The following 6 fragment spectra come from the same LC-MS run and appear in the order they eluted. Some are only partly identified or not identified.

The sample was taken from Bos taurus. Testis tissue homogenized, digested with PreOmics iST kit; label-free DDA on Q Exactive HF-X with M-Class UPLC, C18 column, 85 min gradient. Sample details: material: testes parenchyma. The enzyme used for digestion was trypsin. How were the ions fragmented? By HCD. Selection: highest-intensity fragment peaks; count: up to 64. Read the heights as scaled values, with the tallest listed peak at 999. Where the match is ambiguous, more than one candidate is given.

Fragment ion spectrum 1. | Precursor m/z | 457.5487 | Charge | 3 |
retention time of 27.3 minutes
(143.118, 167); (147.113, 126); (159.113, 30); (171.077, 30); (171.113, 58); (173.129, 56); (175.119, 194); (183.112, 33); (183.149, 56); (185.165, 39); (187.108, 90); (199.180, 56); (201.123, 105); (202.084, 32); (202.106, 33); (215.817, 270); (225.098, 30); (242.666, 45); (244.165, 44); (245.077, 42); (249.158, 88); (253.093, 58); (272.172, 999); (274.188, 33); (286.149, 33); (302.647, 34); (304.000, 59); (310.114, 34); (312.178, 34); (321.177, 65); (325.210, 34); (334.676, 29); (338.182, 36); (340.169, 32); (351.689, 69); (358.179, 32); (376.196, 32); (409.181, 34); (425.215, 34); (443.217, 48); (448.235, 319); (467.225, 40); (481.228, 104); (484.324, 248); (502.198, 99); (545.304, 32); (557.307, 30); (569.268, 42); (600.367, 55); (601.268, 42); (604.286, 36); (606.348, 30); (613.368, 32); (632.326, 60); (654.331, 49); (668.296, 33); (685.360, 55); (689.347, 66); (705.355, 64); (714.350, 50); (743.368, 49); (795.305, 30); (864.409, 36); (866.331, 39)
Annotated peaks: y1 175.119; y2 338.182; y3 467.225; y4 604.286; y4++ 302.647; y6 864.409; y7++ 481.228; b2 253.093; b3 310.114; b4 409.181; a2 225.098
Proposed peptide: DHGVPPYHEYR as its M+1 isotope
Confidence in the match: 90%

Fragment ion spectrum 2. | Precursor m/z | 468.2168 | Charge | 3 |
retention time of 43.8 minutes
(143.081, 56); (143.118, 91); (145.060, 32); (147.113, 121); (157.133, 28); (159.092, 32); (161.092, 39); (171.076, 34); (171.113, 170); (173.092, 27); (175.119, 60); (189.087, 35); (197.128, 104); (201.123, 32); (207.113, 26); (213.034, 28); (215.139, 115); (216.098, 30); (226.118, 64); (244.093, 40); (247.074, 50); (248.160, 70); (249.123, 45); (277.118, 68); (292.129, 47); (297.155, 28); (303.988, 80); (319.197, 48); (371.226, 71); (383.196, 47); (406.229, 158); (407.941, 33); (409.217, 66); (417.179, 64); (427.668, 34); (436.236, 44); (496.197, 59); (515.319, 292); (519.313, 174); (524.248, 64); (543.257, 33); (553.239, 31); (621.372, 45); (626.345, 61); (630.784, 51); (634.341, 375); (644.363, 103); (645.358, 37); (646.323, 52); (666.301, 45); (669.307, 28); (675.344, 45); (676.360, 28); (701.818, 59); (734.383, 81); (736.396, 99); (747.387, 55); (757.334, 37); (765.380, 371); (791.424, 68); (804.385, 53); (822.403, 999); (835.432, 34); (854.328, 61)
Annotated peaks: y1 147.113; y6 854.328; y6++ 427.668; y7++ 496.197; y10++ 630.784; y11++ 666.301; b2 143.081; parent++ 701.818
Proposed peptide: AAGVLHHC(cam)C(cam)SYK
Confidence in the match: 70%
Other contenders: anything else - 30%

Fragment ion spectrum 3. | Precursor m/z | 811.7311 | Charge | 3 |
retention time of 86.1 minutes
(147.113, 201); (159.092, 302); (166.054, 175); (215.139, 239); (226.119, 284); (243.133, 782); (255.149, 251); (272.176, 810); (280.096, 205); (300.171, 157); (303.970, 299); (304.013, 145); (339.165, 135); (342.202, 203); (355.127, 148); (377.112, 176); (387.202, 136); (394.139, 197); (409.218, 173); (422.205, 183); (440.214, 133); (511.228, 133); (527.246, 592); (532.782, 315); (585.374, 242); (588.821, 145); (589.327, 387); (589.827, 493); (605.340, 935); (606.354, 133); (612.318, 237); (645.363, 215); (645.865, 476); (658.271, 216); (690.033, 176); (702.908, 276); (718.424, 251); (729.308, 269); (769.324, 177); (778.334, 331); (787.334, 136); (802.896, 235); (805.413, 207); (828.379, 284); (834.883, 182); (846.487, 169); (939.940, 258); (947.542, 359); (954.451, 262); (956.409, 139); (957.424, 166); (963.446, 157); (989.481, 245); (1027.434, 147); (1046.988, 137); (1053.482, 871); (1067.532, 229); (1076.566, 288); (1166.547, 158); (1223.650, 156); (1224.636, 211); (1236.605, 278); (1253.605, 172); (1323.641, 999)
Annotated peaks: y1 147.113; y4 511.228; y5 658.271; y6 729.308; y7 828.379; y9 1053.482; y9++ 527.246; b2 243.133; b3 342.202; b10 954.451; b11 1067.532; y9-CH4SO 989.481; a2 215.139
Proposed peptide: LEVPTDGNAGLLAEPQVAM(ox)FC(cam)GK
Confidence in the match: 90%

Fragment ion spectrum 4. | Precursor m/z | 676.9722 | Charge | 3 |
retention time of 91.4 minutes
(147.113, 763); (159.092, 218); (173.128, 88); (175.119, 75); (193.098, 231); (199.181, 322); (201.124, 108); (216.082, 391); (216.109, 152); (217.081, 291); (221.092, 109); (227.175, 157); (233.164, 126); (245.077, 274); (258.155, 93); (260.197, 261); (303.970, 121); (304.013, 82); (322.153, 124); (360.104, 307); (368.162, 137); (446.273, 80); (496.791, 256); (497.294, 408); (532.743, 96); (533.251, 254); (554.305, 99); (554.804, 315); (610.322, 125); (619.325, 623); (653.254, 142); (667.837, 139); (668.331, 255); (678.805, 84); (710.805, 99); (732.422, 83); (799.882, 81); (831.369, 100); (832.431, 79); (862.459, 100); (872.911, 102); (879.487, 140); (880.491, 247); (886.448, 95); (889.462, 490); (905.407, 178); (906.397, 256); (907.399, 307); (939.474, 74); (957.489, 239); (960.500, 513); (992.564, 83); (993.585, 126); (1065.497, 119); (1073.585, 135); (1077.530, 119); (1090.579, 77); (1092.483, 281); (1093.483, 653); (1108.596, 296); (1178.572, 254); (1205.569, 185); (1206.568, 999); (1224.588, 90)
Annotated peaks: y1 175.119; y2 322.153; y5 653.254; y12++ 710.805; y14++ 831.369; b2 221.092; b3 368.162; y2-CH4SO 258.155; y12-CH4SO++ 678.805; a2 193.098
Proposed peptide: GYFIQPTVFSDVTDDM(ox)R + a sodium ion in place of a proton (+21.982 Da) (site open)
Confidence in the match: 35%
Other contenders: anything else - 65%

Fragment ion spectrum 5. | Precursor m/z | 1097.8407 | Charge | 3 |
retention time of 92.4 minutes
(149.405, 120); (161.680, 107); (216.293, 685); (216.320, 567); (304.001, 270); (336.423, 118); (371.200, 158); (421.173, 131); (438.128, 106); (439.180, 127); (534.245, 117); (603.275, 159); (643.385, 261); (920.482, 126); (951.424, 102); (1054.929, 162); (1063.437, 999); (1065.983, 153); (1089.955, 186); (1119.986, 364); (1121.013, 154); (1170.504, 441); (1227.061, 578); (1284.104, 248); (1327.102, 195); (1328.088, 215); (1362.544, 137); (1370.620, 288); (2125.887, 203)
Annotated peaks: y3 371.200; y18 2125.887; y18++ 1063.437; y19++ 1119.986; y20++ 1170.504; y23++ 1327.102; y24++ 1370.620; b4 439.180; y18-NH3++ 1054.929; b4-H2O 421.173
Proposed peptide: STYSLSSILTLPSSEYQ(deam)SHDAYTC(cam)EVSHK
Confidence in the match: 70%
Other contenders: anything else - 30%

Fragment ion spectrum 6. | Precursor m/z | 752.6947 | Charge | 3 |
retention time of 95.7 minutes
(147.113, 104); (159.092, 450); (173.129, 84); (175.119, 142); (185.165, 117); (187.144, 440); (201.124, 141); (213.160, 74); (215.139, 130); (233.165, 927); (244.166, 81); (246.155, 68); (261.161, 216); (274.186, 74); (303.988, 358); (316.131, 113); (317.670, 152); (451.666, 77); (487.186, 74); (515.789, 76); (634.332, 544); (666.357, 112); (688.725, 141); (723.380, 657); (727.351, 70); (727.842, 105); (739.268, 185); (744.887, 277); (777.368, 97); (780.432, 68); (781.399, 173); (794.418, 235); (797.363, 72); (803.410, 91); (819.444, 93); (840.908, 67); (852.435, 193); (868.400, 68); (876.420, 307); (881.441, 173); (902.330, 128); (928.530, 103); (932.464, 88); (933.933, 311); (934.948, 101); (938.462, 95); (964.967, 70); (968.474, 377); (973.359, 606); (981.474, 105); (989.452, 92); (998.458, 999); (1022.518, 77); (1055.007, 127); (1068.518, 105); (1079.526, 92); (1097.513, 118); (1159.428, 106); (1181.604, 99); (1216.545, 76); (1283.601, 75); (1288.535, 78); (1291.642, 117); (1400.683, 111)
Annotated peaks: nothing assigned
Proposed peptide: unknown